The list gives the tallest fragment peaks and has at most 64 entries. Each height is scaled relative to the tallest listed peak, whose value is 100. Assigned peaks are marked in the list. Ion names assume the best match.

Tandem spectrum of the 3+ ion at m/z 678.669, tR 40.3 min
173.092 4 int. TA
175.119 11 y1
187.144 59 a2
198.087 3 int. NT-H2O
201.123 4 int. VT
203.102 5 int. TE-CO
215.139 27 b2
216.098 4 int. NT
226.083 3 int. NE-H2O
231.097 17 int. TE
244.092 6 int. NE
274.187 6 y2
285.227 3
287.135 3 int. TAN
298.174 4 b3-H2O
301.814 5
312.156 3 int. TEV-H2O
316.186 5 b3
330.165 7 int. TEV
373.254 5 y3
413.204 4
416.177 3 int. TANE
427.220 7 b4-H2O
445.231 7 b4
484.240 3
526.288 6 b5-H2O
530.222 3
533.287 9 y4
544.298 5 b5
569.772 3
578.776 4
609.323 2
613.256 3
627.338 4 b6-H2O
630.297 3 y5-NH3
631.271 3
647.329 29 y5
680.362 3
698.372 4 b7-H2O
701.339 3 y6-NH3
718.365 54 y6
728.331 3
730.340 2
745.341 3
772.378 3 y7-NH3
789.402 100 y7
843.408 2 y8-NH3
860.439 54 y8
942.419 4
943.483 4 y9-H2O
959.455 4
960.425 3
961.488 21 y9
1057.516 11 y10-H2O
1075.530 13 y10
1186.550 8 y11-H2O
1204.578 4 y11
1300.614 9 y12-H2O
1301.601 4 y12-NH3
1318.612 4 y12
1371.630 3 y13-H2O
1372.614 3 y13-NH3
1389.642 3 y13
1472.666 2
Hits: {"TLTEVTANENTAAANC[+57.0215]VVR": "confident"}
Monoisotopic mass: 2032.9848 Da; Taxon: Sordaria macrospora; Observed mass: 2032.985 Da; Stretches of unproven order: T1-L2

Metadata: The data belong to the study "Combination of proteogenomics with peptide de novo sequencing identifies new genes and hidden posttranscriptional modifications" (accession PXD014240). Biological source: Sordaria macrospora. The sample: strain: R19027 (wild type); genotype: wild type; genome: PRJNA391581; material: mycelium; time: 7 days; medium: BMM liquid medium; method: trypsin digestion, pH 8. The peptides result from digestion with trypsin.